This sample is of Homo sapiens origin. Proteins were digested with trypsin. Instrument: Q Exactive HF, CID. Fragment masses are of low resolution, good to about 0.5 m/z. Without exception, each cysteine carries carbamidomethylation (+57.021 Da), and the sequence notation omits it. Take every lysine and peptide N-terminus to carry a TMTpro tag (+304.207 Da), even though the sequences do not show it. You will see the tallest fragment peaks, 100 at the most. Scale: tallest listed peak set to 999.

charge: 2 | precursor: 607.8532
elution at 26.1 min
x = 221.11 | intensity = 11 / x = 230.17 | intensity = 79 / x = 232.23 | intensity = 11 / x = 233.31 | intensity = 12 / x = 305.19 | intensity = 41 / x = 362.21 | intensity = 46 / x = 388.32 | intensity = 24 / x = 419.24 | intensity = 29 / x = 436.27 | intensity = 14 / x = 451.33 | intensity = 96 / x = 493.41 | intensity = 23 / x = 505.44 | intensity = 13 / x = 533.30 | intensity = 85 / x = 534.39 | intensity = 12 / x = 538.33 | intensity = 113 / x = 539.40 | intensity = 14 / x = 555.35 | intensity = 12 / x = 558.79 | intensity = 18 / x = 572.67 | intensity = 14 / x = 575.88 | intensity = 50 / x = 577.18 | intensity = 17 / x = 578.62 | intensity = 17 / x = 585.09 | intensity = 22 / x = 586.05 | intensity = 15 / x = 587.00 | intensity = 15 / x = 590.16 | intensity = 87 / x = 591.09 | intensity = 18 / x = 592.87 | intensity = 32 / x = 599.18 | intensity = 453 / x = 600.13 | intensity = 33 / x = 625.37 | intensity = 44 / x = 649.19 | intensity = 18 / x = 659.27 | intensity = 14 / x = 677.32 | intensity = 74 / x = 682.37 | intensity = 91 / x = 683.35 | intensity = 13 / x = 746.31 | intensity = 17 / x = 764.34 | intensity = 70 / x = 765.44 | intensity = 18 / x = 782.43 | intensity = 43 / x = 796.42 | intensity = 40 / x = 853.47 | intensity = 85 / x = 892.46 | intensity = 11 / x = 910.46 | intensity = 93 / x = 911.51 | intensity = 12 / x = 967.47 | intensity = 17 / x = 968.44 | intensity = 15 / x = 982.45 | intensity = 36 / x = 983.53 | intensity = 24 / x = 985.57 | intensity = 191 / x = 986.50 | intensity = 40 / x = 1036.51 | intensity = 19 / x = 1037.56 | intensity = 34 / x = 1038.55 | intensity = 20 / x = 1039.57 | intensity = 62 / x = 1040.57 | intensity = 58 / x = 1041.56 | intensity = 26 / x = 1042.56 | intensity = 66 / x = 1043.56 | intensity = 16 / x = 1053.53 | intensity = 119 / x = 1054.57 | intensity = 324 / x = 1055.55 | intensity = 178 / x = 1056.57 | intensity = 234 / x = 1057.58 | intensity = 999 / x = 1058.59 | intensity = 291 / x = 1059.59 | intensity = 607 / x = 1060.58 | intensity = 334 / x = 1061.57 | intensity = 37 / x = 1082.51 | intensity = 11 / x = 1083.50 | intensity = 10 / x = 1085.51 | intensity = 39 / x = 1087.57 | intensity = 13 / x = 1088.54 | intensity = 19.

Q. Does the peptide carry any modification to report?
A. Negative.

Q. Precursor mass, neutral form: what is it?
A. 1213.692 Da, the result of (m/z minus 1.00728) times 2.

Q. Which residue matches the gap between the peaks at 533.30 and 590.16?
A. Measured gap 56.86 versus residue mass 57.02: a match to glycine (G).

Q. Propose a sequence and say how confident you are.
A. GGNGSSK - 99%

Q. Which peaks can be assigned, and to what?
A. 362.21 b(1); 419.24 b(2); 451.33 y(1); 533.30 b(3); 534.39 b(3) iso1; 538.33 y(2); 539.40 y(2) iso1; 590.16 b(4); 591.09 b(4) iso1; 599.18 prec-H2O^2; 625.37 y(3); 677.32 b(5); 682.37 y(4); 683.35 y(4) iso1; 764.34 b(6); 765.44 b(6) iso1; 796.42 y(5); 853.47 y(6)

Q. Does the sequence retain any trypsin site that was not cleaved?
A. Zero.

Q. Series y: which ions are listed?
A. y1, y2, y3, y4, y5 and y6.

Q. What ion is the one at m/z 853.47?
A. The peak at m/z 853.47 belongs to y(6), i.e. the last 6 residues (GNGSSK), charge 1+.

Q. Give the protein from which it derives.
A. Wings apart-like protein homolog (WAPL, Q7Z5K2), residues 13 to 19.